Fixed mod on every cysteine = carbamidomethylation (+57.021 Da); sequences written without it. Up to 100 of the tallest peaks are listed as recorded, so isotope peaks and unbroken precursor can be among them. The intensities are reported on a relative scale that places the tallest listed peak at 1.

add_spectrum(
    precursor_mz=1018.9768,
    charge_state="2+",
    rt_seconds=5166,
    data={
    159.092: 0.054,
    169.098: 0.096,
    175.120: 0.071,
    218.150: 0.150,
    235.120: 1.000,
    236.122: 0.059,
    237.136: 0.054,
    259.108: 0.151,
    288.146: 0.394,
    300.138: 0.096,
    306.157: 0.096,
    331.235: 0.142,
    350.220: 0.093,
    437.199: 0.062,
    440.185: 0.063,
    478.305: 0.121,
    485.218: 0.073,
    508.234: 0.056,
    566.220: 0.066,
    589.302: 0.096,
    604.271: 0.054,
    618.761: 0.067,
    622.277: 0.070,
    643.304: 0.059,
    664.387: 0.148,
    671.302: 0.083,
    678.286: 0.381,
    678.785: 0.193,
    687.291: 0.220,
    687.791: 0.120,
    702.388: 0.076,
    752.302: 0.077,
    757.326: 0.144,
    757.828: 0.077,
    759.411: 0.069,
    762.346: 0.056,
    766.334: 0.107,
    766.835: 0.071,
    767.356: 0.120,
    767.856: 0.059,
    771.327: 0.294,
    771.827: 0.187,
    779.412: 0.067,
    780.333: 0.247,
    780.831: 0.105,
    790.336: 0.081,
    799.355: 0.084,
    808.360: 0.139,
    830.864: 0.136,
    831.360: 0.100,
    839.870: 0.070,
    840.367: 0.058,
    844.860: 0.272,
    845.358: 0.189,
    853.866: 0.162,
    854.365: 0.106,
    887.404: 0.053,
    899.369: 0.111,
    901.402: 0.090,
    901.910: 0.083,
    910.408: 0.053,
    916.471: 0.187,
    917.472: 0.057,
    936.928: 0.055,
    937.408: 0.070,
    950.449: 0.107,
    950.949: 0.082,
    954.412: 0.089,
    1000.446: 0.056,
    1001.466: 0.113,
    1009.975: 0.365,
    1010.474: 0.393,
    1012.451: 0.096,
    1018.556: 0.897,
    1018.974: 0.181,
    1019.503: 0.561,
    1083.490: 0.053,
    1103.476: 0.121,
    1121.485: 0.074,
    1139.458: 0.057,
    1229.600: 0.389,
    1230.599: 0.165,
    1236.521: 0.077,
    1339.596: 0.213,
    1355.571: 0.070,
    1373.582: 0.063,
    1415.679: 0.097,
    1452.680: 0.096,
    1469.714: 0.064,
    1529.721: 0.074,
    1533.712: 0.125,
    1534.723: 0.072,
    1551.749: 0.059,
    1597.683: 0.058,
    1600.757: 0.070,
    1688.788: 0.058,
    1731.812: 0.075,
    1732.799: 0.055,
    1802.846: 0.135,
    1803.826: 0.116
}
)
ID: HPAMANWPTDHDWFIAK
Chance of being right: 0.99
Modified residues: none
Molecular formula: C95H129N25O24S
Matched intensity: 64%
Protein: CREG-like beta-barrel domain-containing protein (A0A8R2AJU3)
Residues: 177-193
Taxon: Bombyx mori
Neutral mass: 2035.939 Da
Stretches of unproven order: P8-D10, A16-K17
Peak identities:
- 159.092: W immonium
- 169.098: PA internal
- 218.150: y2
- 235.120: b2
- 236.122: b2 isotope
- 288.146: b3-H2O
- 300.138: PAM internal
- 306.157: b3
- 331.235: y3
- 437.199: b4
- 478.305: y4
- 485.218: PAMAN internal
- 508.234: b5
- 566.220: PTDHD internal
- 604.271: b6-H2O
- 622.277: b6
- 664.387: y5
- 671.302: PAMANW internal
- 678.286: b12-H2O 2+
- 678.785: b12-H2O 2+ isotope
- 687.291: b12 2+
- 687.791: b12 2+ isotope
- 752.302: PTDHDW internal
- 771.327: b13-H2O 2+
- 771.827: b13-H2O 2+ isotope
- 779.412: y6
- 780.333: b13 2+
- 780.831: b13 2+ isotope
- 808.360: b7
- 844.860: b14-H2O 2+
- 845.358: b14-H2O 2+ isotope
- 853.866: b14 2+
- 854.365: b14 2+ isotope
- 887.404: b8-H2O
- 901.402: b15-H2O 2+
- 901.910: b15-H2O 2+ isotope
- 910.408: b15 2+
- 916.471: y7
- 917.472: y7 isotope
- 936.928: b16-H2O 2+
- 937.408: b16-NH3 2+
- 950.449: y16 2+
- 950.949: y16 2+ isotope
- 1009.975: prec-H2O 2+
- 1010.474: prec-H2O 2+ isotope
- 1018.974: prec 2+
- 1103.476: b10-H2O
- 1121.485: b10
- 1229.600: y10
- 1230.599: y10 isotope
- 1355.571: b12-H2O
- 1373.582: b12
- 1415.679: y11
- 1529.721: y12
- 1600.757: y13
- 1731.812: y14
- 1802.846: y15

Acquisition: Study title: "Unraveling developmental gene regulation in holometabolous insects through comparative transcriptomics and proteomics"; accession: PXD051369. The material is from Bombyx mori. Sample details: material: whole animal; time: pupa, day 3 post-pupation; stage: pupa. enzyme=trypsin. Spectra from Orbitrap Exploris 480, fragmentation method HCD.